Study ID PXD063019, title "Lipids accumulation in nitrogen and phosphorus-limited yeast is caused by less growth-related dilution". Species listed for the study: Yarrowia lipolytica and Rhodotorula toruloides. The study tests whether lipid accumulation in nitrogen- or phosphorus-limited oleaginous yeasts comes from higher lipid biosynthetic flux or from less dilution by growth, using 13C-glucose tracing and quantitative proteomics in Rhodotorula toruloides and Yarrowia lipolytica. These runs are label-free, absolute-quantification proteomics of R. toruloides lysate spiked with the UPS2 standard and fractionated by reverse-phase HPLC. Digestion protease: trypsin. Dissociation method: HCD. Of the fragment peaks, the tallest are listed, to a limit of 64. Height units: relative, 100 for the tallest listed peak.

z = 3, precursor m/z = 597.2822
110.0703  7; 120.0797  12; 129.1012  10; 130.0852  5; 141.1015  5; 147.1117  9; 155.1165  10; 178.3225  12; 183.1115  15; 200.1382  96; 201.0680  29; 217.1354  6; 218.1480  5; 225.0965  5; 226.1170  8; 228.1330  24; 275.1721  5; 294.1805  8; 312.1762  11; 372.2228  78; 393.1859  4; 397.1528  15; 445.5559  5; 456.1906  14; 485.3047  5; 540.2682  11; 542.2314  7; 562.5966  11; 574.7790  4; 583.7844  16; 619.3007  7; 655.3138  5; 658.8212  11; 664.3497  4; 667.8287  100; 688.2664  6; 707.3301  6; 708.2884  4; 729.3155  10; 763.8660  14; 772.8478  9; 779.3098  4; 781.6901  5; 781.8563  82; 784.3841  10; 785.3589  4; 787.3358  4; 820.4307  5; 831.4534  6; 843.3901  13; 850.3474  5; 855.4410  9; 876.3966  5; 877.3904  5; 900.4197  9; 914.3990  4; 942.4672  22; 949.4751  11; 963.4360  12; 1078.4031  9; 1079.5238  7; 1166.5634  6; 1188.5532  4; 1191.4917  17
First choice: NLC(+125.05)PASHSAC(+125.05)AIPGAK, 0.99
Calculated mass: 1788.8287 Da | Error: -2.2 ppm | Matched intensity: 65% | Bonds covered: 12 of 15 | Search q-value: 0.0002 | Precursor neutral mass: 1788.825 Da
Fragment assignments:
110.0703  7 [immonium H]; 120.0797  12 [none]; 129.1012  10 [y1-H2O]; 130.0852  5 [y1-NH3]; 141.1015  5 [none]; 147.1117  9 [y1]; 155.1165  10 [none]; 178.3225  12 [none]; 183.1115  15 [none]; 200.1382  96 [a2]; 201.0680  29 [none]; 217.1354  6 [none]; 218.1480  5 [y2]; 225.0965  5 [int(SH)]; 226.1170  8 [int(PGA)]; 228.1330  24 [b2]; 275.1721  5 [y3]; 294.1805  8 [none]; 312.1762  11 [none]; 372.2228  78 [y4]; 393.1859  4 [int(PASH)]; 397.1528  15 [int(C(+125.05)PA)]; 445.5559  5 [y13^3]; 456.1906  14 [b3]; 485.3047  5 [y5]; 540.2682  11 [y10^2]; 542.2314  7 [none]; 562.5966  11 [none]; 574.7790  4 [y11-H2O^2]; 583.7844  16 [y11^2]; 619.3007  7 [y12^2]; 655.3138  5 [none]; 658.8212  11 [y13-H2O^2]; 664.3497  4 [none]; 667.8287  100 [y13^2]; 688.2664  6 [none]; 707.3301  6 [none]; 708.2884  4 [none]; 729.3155  10 [none]; 763.8660  14 [none]; 772.8478  9 [y14-H2O^2]; 779.3098  4 [none]; 781.6901  5 [none]; 781.8563  82 [y14^2]; 784.3841  10 [none]; 785.3589  4 [none]; 787.3358  4 [none]; 820.4307  5 [none]; 831.4534  6 [none]; 843.3901  13 [none]; 850.3474  5 [none]; 855.4410  9 [y8]; 876.3966  5 [none]; 877.3904  5 [none]; 900.4197  9 [none]; 914.3990  4 [none]; 942.4672  22 [y9]; 949.4751  11 [none]; 963.4360  12 [none]; 1078.4031  9 [none]; 1079.5238  7 [y10]; 1166.5634  6 [y11]; 1188.5532  4 [none]; 1191.4917  17 [none]